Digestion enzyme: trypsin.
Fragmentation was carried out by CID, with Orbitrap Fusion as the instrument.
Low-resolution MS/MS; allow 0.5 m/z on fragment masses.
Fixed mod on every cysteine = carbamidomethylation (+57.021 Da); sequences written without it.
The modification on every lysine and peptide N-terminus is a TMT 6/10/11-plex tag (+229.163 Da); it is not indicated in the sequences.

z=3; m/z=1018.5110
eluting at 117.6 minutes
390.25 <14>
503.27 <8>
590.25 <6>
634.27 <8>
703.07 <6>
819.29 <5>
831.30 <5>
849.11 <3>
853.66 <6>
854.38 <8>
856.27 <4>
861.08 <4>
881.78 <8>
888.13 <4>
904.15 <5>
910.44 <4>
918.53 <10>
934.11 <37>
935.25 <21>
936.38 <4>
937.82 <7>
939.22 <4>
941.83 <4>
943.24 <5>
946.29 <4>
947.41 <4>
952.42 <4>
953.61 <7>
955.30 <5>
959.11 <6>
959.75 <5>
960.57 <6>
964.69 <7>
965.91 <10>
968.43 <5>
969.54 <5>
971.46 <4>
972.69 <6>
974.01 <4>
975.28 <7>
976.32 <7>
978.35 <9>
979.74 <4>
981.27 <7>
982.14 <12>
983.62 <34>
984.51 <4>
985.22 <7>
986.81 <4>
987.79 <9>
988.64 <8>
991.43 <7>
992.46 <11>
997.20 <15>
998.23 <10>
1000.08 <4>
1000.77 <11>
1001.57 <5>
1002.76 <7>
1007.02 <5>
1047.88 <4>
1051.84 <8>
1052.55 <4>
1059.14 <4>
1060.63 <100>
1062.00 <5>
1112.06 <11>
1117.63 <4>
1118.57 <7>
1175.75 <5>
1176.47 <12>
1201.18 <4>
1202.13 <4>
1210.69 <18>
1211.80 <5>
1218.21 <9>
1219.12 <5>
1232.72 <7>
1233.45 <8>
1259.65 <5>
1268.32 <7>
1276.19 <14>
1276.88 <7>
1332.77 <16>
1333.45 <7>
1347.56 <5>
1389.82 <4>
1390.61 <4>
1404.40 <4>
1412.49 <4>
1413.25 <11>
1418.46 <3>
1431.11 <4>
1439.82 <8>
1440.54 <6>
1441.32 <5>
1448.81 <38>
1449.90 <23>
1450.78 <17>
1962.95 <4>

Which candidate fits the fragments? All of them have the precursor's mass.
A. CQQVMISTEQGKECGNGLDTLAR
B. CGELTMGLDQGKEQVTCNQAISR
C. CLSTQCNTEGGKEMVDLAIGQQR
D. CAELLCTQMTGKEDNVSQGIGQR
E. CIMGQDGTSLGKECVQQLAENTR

Select E (CIMGQDGTSLGKECVQQLAENTR).

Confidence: firm
Fragment assignments: 390.25 y3 or b1, 503.27 b2, 590.25 y5, 634.27 b3, 819.29 b5, 831.30 y7, 918.53 b13(2+), 934.11 b6, 935.25 b6 M+1, 937.82 y14(2+), 991.43 b7, 1047.88 b15(2+), 1051.84 y17-H2O(2+) or y17-NH3(2+), 1060.63 y17(2+), 1112.06 b16(2+), 1176.47 b17(2+), 1210.69 y20(2+), 1218.21 y10, 1219.12 y10 M+1, 1232.72 b18(2+), 1276.19 y21(2+), 1332.77 y22(2+) or b20(2+), 1347.56 y11, 1389.82 b21(2+)